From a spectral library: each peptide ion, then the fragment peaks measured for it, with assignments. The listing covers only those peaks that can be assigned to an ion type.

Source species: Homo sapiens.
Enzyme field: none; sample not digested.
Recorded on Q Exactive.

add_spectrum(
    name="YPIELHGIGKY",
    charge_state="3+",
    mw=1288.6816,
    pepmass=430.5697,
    peak_mz=np.array([136.076, 182.081, 233.129, 340.188, 349.187, 376.213, 537.301, 647.349, 674.362, 787.453, 916.486, 1029.571, 1126.625]),
    h=np.array([100.0, 10.8, 7.8, 11.6, 8.1, 7.8, 18.4, 8.6, 18.3, 13.4, 28.7, 26.1, 25.3]),
    ion=["Y immonium", "y(1)", "a(2)", "int PIE", "y(3)-H2O", "y(10)+++", "y(5)", "int PIELHG", "y(6)", "y(7)", "y(8)", "y(9)", "y(10)"]
)
Est. probability: 99%

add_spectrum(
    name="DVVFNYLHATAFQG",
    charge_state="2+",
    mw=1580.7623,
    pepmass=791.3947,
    peak_mz=np.array([120.079, 136.075, 186.088, 187.072, 187.108, 204.098, 215.102, 219.149, 244.130, 247.145, 276.135, 314.171, 334.141, 528.258, 731.352, 988.490, 1059.534, 1160.572, 1213.596, 1231.603, 1268.604, 1378.683]),
    h=np.array([65.5, 18.6, 32.2, 26.1, 54.5, 22.0, 87.0, 11.3, 100.0, 9.5, 19.9, 29.6, 11.0, 10.7, 18.1, 18.5, 16.7, 23.4, 48.1, 37.2, 25.1, 18.2]),
    ion=["F immonium", "Y immonium", "y(2)-H2O", "y(2)-NH3", "a(2)", "y(2)", "b(2)", "int VF-CO", "int ATA", "int VF", "int FQ", "b(3)", "y(3)-NH3", "int NYLH", "y(7)", "b(8)", "b(9)", "b(10)", "b(11)-H2O", "b(11)", "y(11)", "b(12)"]
)
Est. probability: 99%

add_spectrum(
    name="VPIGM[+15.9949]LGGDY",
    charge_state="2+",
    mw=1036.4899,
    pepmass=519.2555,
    peak_mz=np.array([136.076, 182.081, 197.129, 297.108, 514.269, 599.362, 627.356, 792.427, 856.420]),
    h=np.array([100.0, 85.2, 36.8, 16.6, 38.7, 13.3, 20.0, 55.1, 42.8]),
    ion=["Y immonium", "y(1)", "b(2)", "y(2)", "b(5)", "a(6)", "b(6)", "b(9)-CH4SO", "b(9)"]
)
Est. probability: 99%